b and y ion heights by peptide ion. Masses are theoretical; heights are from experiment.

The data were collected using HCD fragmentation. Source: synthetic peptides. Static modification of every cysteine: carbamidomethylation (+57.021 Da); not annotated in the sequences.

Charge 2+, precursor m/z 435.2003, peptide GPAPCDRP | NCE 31
116.0706	658 y1
155.0815	6465 b2
226.1186	2090 b3
272.1717	904 y2
322.6447	3906 y5²⁺
358.1632	232 y6²⁺
387.1987	330 y3
547.2293	1838 y4
644.2820	10000 y5
715.3192	3074 y6

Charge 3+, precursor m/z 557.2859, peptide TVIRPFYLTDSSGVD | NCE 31
134.0448	10000 y1
201.1234	3909 b2
233.1132	928 y2
439.2502	742 b7²⁺
470.3085	2311 b4
546.3160	419 b9²⁺
714.4297	2120 b6
877.4930	3694 b7
990.5771	1687 b8
1091.6248	596 b9
1206.6517	617 b10
1437.7373	566 b13

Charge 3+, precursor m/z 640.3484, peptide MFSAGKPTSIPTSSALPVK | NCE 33
147.1128	1638 y1
246.1812	407 y2
279.1162	2434 b2
343.2340	7290 y3
366.1482	757 b3
437.1853	166 b4
450.2635	5273 y9²⁺
456.3181	1047 y4
527.3552	479 y5
614.3872	973 y6
622.3018	1079 b6
649.3718	332 y13²⁺
701.4192	4099 y7
713.4192	172 y14²⁺
802.4669	3752 y8
820.4022	151 b8
820.9645	988 y17²⁺
894.4987	188 y18²⁺
899.5197	10000 y9
907.4342	2318 b9
1012.6037	398 y10
1020.5182	1570 b10
1099.6357	475 y11
1200.6835	150 y12
1297.7362	2917 y13

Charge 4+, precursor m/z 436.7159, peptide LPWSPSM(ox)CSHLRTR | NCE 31
175.1190	1128 y1
211.1441	1067 b2
257.1524	248 y6³⁺
273.1795	348 y4²⁺
276.1666	178 y2
310.4960	309 y7³⁺
341.7090	973 y5²⁺
359.5078	419 y8³⁺
385.2250	2815 y6²⁺
388.5185	108 y9³⁺
397.2234	163 b3
420.8694	2927 y10³⁺
449.8801	769 y11³⁺
465.2403	10000 y7²⁺
484.2554	2086 b4
538.7581	3201 y8²⁺
544.2574	583 y13³⁺
545.3518	671 y4
581.3082	208 b5
582.2740	1964 y9²⁺
630.8004	3335 y10²⁺
668.3402	450 b6
674.3165	3013 y11²⁺
767.3561	1005 y12²⁺

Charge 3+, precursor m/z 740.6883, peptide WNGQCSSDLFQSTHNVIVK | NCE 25
147.1128	1084 y1
246.1812	670 y2
301.1295	1630 b2
358.1510	561 b3
359.2653	508 y3
486.2096	458 b4
572.3766	305 y5
586.8248	358 y10²⁺
643.3668	777 y11²⁺
700.8802	371 y12²⁺
709.4355	463 y6
744.3963	1006 y13²⁺
787.9123	2961 y14²⁺
810.4832	694 y7
867.9276	4460 y15²⁺
897.5153	1074 y8
931.9569	895 y16²⁺
960.4677	10000 y17²⁺
1017.4891	2710 y18²⁺
1025.5739	662 y9
1037.4760	436 b18²⁺

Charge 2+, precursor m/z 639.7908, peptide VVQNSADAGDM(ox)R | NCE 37
175.1190	1879 y1
199.1441	4568 b2
322.1544	10000 y2
327.2027	2037 b3
376.1556	133 y7²⁺
437.1813	594 y3
441.2456	189 b4
494.2028	3794 y4
528.2776	174 b5
565.2399	7949 y5
680.2668	5566 y6
751.3040	3315 y7
838.3359	3557 y8
952.3789	4180 y9
1080.4375	1304 y10
1179.5059	156 y11

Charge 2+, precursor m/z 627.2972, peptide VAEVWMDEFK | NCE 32
147.1128	861 y1
171.1128	10000 b2
294.1812	2330 y2
300.1554	8140 b3
399.2238	836 b4
423.2238	1355 y3
428.1889	551 y6²⁺
477.7231	172 y7²⁺
538.2507	3040 y4
585.3031	208 b5
669.2913	4402 y5
716.3436	52 b6
855.3705	8496 y6
954.4390	3340 y7
1083.4816	3315 y8
1154.5187	2172 y9

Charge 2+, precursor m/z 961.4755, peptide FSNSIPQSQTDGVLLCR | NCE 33
175.1190	198 y1
235.1077	541 b2
335.1496	430 y2
349.1506	453 b3
436.1827	1323 b4
448.2337	350 y3
549.2667	194 b5
561.3177	605 y4
660.3862	85 y5
687.3457	1637 y12²⁺
717.4076	2839 y6
743.8878	118 y13²⁺
832.4346	401 y7
933.4822	715 y8
1061.5408	445 y9
1148.5729	1272 y10
1276.6315	294 y11
1373.6842	10000 y12
1486.7682	145 y13
1573.8003	39 y14